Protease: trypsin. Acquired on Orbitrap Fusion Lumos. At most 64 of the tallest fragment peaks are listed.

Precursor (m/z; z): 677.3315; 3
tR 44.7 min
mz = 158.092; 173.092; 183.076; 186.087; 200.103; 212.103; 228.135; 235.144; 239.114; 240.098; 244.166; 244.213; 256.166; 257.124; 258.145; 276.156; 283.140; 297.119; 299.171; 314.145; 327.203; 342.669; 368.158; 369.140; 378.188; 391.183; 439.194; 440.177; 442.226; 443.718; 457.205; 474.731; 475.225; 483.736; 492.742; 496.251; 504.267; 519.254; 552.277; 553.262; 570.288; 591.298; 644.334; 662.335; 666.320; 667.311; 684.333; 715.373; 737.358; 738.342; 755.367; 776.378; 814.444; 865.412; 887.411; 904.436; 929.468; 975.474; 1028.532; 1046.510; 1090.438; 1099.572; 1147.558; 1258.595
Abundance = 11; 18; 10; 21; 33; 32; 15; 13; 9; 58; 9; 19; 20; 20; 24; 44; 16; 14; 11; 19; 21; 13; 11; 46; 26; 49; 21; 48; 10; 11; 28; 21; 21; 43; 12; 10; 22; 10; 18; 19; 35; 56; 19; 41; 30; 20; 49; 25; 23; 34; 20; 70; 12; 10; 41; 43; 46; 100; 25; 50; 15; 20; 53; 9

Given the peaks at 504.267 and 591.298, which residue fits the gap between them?
The gap comes to 87.031. The residue that fits is serine (S), residue mass 87.032.

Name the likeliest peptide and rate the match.
QQEALNAQTAAQNASIDEK, 99%

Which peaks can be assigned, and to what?
276.156 y2
391.183 y3
504.267 y4
591.298 y5
662.335 y6
776.378 y7
904.436 y8
975.474 y9
1046.510 y10
1147.558 y11
257.124 b2
457.205 b4
570.288 b5
684.333 b6
755.367 b7
258.145 y2-H2O
887.411 y8-NH3
443.718 y8-H2O^2+
1258.595 y12-NH3
239.114 b2-H2O
240.098 b2-NH3
368.158 b3-H2O
369.140 b3-NH3
439.194 b4-H2O
440.177 b4-NH3
552.277 b5-H2O
553.262 b5-NH3
666.320 b6-H2O
667.311 b6-NH3
737.358 b7-H2O
738.342 b7-NH3
865.412 b8-H2O
158.092 int(NA-CO)
173.092 int(TA)
186.087 int(NA)
200.103 int(AQ)
228.135 int(LN)
299.171 int(ALN)
314.145 int(NAQ)
442.226 int(QEAL)
Another precursor seems to contribute: VGVAVDVAGQAGSPK (2+, m/z 677.87): y2 244.166, b3 256.166, b4 327.203, y7 644.334, y8 715.373, y9 814.444, y10 929.468, y11 1028.532, y12 1099.572